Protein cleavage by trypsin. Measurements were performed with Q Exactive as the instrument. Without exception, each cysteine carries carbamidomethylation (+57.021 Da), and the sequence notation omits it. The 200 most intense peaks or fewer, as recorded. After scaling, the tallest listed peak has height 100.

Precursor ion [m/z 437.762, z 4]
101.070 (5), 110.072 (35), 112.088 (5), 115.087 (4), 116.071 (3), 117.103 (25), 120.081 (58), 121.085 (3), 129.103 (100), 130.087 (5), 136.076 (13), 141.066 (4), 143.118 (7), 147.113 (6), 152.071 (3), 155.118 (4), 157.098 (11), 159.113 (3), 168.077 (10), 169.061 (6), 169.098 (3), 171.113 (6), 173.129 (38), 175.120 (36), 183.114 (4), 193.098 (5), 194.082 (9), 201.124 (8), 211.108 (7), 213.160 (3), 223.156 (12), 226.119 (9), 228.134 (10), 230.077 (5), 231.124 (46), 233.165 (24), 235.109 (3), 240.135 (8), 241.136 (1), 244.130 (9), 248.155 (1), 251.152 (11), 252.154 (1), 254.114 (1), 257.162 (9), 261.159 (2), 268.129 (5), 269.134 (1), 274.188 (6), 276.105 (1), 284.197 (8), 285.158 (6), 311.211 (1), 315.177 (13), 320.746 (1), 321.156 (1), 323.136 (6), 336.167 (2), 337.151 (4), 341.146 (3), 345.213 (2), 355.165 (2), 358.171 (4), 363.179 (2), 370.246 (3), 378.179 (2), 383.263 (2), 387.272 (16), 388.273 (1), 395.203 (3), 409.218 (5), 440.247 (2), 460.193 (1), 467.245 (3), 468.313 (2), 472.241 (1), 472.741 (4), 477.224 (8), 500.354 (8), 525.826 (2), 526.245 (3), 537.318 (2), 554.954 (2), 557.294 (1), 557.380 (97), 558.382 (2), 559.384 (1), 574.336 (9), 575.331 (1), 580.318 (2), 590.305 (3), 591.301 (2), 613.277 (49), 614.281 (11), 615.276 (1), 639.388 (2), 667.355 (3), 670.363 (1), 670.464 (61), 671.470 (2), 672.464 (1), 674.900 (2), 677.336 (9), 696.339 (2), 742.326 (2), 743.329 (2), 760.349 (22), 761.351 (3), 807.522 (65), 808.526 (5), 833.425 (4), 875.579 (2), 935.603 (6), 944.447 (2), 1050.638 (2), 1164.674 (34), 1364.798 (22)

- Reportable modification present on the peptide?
  The answer is no.

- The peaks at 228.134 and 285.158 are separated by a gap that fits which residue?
  The spacing comes out at 57.024. That corresponds to glycine (G), residue mass 57.021.

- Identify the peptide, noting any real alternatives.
  VQGVSINDKHIGIIVR
How sure: 99%

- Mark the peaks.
  immonium Q: 101.070
immonium H: 110.072
immonium R-17: 112.088
y1: 175.120
b2-17: 211.108
GVS-18 internal: 226.119
b2: 228.134
GVS internal: 244.130
a3: 257.162
b3-17: 268.129
b3-17 iso1: 269.134
y2: 274.188
IGI internal: 284.197
b3: 285.158
NDK internal: 358.171
y3-17: 370.246
GIIV internal: 383.263
y3: 387.272
y3 iso1: 388.273
y8^2: 468.313
y4: 500.354
y9^2: 525.826
y5: 557.380
y5 iso1: 558.382
y5 iso2: 559.384
y10-17^2: 574.336
y11^2: 639.388
y6: 670.464
y6 iso1: 671.470
y7: 807.522
y7 iso1: 808.526
y8: 935.603
y9: 1050.638
y10: 1164.674
y12: 1364.798

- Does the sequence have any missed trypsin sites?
  Uncut after K9; total 1.